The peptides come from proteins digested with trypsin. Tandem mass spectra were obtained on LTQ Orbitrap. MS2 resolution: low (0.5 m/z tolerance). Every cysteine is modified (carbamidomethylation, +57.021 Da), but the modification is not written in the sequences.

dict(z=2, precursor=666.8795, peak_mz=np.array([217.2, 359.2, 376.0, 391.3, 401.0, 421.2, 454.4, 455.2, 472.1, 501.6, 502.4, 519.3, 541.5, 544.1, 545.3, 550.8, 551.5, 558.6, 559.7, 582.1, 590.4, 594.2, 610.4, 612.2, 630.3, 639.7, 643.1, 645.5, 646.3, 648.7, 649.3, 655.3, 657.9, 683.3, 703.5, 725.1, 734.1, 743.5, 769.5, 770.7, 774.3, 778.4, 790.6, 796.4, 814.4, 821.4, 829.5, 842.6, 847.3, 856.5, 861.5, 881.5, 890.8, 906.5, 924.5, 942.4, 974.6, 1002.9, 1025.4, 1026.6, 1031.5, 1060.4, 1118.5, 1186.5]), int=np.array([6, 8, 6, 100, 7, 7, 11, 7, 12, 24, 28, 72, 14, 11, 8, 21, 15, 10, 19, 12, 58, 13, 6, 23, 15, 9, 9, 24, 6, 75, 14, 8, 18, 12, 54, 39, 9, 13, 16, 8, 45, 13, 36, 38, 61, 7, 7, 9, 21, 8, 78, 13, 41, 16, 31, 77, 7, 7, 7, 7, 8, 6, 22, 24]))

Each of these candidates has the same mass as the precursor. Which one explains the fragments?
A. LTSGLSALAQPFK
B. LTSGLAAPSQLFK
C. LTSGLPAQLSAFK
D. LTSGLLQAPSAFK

Best fit: A
Matches (b and y ions) = 18 for A, 10 for B, 10 for C and 10 for D.

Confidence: high, 99%
Marked peaks: 391.3 (y3+); 519.3 (y4+); 590.4 (y5+); 703.5 (y6+); 774.3 (y7+); 861.5 (y8+); 974.6 (y9+); 1031.5 (y10+); 1118.5 (y11+); 559.7 (y11++); 610.4 (y12++); 359.2 (b4+); 472.1 (b5+); 630.3 (b7+); 743.5 (b8+); 814.4 (b9+); 942.4 (b10+); 1186.5 (b12+); 454.4 (b5-H2O+); 612.2 (b7-H2O+); 796.4 (b9-H2O+); 924.5 (b10-H2O+); 657.9 (parent-H2O++)